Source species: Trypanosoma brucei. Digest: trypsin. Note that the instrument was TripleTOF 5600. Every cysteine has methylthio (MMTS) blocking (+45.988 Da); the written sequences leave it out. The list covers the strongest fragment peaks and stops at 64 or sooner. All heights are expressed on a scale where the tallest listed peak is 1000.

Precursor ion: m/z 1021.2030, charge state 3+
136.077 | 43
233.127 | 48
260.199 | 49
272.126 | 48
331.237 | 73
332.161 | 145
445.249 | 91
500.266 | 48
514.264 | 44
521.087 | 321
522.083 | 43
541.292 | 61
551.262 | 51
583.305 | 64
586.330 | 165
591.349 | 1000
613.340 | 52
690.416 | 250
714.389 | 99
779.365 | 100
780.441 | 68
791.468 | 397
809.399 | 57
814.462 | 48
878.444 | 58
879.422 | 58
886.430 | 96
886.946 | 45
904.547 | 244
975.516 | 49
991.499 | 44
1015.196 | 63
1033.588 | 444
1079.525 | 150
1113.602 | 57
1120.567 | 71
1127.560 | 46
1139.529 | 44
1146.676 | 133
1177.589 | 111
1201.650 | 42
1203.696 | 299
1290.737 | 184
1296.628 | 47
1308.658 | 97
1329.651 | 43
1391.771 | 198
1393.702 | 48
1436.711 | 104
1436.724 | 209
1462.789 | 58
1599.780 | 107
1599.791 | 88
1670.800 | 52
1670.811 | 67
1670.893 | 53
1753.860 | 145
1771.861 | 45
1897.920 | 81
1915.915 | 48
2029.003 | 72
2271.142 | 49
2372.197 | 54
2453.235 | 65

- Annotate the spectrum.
  260.20 (y2) | 331.24 (y3) | 591.35 (y5) | 690.42 (y6) | 791.47 (y7) | 904.55 (y8) | 1033.59 (y9) | 1146.68 (y10) | 1203.70 (y11) | 1290.74 (y12) | 1391.77 (y13) | 1462.79 (y14) | 541.29 (b5) | 975.52 (b9) | 1308.66 (b12) | 1436.72 (b13) | 1599.78 (b14) | 1670.81 (b15) | 1771.86 (b16) | 886.43 (b16++) | 1915.92 (b18) | 2029.00 (b19) | 1079.53 (b20++) | 2271.14 (b21) | 2372.20 (b22) | 1753.86 (b16-H2O) | 1897.92 (b18-H2O) | 1127.56 (b21-NH3++) | 2453.24 (b23-H2O) | 1015.20 (p-H2O+++) | 332.16 (int(PYA)) | 445.25 (int(PYAL)) | 136.08 (Y immonium) | 886.95 (b16++ isotope)

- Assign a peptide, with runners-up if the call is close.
  ALLQDSPLHTTMQYATSGLELTVPYALK (confident)